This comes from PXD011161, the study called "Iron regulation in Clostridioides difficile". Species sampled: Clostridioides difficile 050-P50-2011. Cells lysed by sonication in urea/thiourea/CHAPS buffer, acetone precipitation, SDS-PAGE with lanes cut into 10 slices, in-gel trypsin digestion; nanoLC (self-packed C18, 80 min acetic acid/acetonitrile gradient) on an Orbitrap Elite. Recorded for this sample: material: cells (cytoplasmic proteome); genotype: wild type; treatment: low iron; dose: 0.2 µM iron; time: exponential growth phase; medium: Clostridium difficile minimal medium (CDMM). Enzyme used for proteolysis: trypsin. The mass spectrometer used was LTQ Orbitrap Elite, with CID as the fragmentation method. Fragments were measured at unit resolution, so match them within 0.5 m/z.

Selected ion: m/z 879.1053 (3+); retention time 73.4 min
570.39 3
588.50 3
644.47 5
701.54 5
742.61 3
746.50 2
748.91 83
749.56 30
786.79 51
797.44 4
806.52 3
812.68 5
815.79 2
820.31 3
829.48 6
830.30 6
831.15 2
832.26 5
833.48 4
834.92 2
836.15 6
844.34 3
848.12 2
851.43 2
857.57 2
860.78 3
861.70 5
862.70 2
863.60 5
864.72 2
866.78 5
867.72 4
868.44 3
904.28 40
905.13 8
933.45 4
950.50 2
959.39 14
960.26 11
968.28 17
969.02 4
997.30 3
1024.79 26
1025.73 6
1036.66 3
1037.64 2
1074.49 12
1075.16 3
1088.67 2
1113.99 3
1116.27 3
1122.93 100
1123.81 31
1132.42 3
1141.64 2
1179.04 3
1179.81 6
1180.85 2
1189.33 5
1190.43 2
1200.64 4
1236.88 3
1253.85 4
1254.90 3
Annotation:
ion	m/z
y5	644.47
y16^2	904.28
y17^2	968.28
y18^2	1024.79
y19^2	1074.49
y20^2	1122.93
y21^3	786.79
y22^2	1236.88
b5	588.50
b6	701.54
b7	829.48
y17-18^2	959.39
b5-18	570.39
Proposed peptide: YDLPVIQPVDETGKFTSTPWEGR (prob. 0.99)
PTMs: none
Theoretical neutral mass: 2634.2966 Da
Mass error: -1.0 ppm
Matched intensity: 47%
Neutral mass: 2634.294 Da